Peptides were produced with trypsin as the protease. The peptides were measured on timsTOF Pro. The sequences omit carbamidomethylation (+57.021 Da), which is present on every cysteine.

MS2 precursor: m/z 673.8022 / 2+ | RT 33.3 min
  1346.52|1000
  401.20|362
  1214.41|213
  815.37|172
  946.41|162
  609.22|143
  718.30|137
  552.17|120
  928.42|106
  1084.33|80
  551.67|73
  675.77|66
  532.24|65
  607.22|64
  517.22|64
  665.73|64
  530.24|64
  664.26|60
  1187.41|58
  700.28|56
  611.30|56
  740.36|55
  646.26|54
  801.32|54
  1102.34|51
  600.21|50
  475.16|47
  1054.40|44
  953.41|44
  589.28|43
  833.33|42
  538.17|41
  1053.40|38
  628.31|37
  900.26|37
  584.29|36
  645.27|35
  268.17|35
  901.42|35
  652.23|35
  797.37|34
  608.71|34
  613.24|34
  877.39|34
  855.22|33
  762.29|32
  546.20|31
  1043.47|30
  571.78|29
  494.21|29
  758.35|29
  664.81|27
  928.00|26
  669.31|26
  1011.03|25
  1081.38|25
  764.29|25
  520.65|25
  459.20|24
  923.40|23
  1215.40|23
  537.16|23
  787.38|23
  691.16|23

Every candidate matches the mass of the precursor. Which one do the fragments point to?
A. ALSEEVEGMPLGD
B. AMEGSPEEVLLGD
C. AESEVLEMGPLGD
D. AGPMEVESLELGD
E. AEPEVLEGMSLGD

ALSEEVEGMPLGD, choice A.

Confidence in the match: firm
Peak labels: 401.20: b4 | 459.20: int(LSEE) | 530.24: b5 | 532.24: y5 | 589.28: y6 | 611.30: b6-H2O | 664.81: prec-H2O++ | 718.30: y7 | 740.36: b7-H2O | 758.35: b7 | 787.38: a8 | 797.37: b8-H2O | 815.37: b8 | 928.42: b9-H2O | 946.41: b9 | 1043.47: b10